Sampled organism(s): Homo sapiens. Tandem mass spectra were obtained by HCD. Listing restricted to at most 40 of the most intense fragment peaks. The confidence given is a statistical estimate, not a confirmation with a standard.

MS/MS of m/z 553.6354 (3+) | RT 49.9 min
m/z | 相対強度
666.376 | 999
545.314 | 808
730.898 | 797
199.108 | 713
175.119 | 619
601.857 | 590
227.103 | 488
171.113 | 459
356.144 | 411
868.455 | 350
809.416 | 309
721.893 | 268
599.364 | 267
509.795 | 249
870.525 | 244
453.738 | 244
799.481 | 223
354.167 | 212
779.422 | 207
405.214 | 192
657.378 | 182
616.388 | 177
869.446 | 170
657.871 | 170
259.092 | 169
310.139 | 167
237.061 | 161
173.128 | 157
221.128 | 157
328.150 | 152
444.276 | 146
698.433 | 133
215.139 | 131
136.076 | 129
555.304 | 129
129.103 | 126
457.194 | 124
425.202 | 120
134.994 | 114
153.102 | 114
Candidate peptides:
* TPEEIAMATVTALRR	almost certain, 99%
Mods: none
Mass error: +1.3 ppm
Share of listed intensity explained: 72%
Backbone bonds with an ion: 9 of 14
Source protein: Fructose-bisphosphate aldolase C (ALDOC, P09972)
Location: 245-259
Organism: Homo sapiens
Neutral mass: 1657.884 Da
Fragment annotation: 171.113 (a2+), 175.119 (y1+), 199.108 (b2+), 227.103 (internal-PE), 259.092 (internal-EE), 310.139 (b3-H2O+), 328.150 (b3+), 356.144 (internal-PEE), 444.276 (y8++), 457.194 (b4+), 509.795 (y9++), 545.314 (y10++), 599.364 (y5-NH3+), 601.857 (y11++), 616.388 (y5+), 657.378 (y12-H2O++), 666.376 (y12++), 698.433 (y6-NH3+), 721.893 (y13-H2O++), 730.898 (y13++), 779.422 (y14++), 799.481 (y7-NH3+)